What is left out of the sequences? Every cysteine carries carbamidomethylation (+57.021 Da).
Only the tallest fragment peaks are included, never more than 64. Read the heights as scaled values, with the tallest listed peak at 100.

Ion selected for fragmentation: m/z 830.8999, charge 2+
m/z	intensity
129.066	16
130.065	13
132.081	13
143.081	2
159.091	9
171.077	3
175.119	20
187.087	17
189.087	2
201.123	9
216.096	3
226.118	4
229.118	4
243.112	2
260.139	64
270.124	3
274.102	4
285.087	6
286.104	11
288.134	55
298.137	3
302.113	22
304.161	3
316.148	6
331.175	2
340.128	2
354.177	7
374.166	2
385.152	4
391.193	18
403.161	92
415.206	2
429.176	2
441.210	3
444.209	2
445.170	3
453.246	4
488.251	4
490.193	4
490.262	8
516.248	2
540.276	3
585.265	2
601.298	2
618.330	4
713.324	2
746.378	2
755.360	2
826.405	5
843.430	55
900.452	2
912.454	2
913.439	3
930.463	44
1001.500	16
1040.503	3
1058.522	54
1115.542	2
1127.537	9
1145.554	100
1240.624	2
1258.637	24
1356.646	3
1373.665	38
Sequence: TWDISGASPQQVSER
Confidence: 0.99
Alternative assignments: n/a
PTMs: none
Calculated monoisotopic mass: 1659.7853 Da
Error: -0.0 ppm
Explained intensity: 88%
Observed mass: 1659.785 Da
Order not fixed by the main ion series: T1-W2
Interpreted peaks:
129.066,int GA
159.091,immonium W
175.119,y1
201.123,int IS
216.096,int SGA
226.118,int PQ
229.118,int DI
260.139,a2
270.124,b2-H2O
288.134,b2
302.113,int WD
304.161,y2
316.148,int DIS
354.177,int PQQ
374.166,y3-NH3
385.152,b3-H2O
391.193,y3
403.161,b3
441.210,int SPQQ
444.209,int QVSE
453.246,int PQQV
488.251,a4
490.262,y4
516.248,b4
540.276,int PQQVS
585.265,b5-H2O
601.298,y5-NH3
713.324,b7-H2O
746.378,y6
826.405,y7-NH3
843.430,y7
912.454,y8-H2O
913.439,y8-NH3
930.463,y8
1001.500,y9
1040.503,y10-H2O
1058.522,y10
1127.537,y11-H2O
1145.554,y11
1240.624,y12-H2O
1258.637,y12
1356.646,y13-NH3
1373.665,y13

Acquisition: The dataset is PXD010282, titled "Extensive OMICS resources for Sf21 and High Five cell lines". The study's record names Spodoptera frugiperda and Trichoplusia ni. Recorded for this sample: strain: Sf21; material: cells; extract: tryptic peptides, high pH reversed-phase prefractionated; method: MaxQuant Andromeda peak list, HCD FTMS. Digested with trypsin. Where isotope peaks gave a fragment's charge, it was converted to its singly charged m/z.